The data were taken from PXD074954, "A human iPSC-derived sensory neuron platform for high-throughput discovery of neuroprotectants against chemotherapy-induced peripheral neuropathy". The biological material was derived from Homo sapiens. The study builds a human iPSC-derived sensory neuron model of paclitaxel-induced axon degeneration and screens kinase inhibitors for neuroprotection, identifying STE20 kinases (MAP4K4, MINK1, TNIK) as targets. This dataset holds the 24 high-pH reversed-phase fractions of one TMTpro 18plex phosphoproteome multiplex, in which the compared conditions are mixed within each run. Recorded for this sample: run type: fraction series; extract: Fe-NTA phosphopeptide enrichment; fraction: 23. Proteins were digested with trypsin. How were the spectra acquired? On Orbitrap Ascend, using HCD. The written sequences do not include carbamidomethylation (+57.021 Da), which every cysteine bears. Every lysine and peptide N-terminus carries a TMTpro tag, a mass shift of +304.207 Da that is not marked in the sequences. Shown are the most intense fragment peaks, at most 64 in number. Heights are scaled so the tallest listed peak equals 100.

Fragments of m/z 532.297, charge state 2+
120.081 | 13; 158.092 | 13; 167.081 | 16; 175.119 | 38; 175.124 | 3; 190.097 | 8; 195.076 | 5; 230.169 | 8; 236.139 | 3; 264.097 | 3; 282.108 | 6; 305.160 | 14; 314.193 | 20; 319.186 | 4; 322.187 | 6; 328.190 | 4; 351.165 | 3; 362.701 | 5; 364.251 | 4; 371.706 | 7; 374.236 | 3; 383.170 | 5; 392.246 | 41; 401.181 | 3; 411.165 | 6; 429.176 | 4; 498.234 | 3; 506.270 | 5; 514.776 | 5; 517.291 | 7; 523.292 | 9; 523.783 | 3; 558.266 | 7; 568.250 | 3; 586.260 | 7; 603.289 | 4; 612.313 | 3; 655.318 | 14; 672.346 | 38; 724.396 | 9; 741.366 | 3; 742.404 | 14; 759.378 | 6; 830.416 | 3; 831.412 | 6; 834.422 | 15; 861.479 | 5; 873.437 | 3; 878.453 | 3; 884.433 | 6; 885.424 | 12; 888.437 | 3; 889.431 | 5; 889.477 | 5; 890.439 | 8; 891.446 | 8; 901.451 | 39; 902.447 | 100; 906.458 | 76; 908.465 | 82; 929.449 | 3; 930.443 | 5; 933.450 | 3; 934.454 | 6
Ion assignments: immonium F 120.08, y1-NH3 158.09, y1 175.12, y2-NH3 305.16, y2 322.19, int. PS[Dehydrated]PS 351.17, a1 364.25, b1 392.25, int. S[Dehydrated]PSF 401.18, int. PS[Dehydrated]PSF 498.23, y4 506.27, prec-H2O++ 523.29, prec-NH3++ 523.78, y5-NH3 558.27, y6-NH3 655.32, y6 672.35, b5-H2O 724.40, b5 742.40, a6 861.48, b6 889.48
Possible sequences:
1) SPS[Dehydrated]PSFR | 90%
Modified residues: dehydration on S3; Calculated mass: 1062.5783 Da; Explained intensity: 32%; Backbone bonds with an ion: 4 of 6; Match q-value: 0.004; Taxon: Homo sapiens; Precursor neutral mass: 1062.579 Da; Stretches of unproven order: P2-S3, P4-S5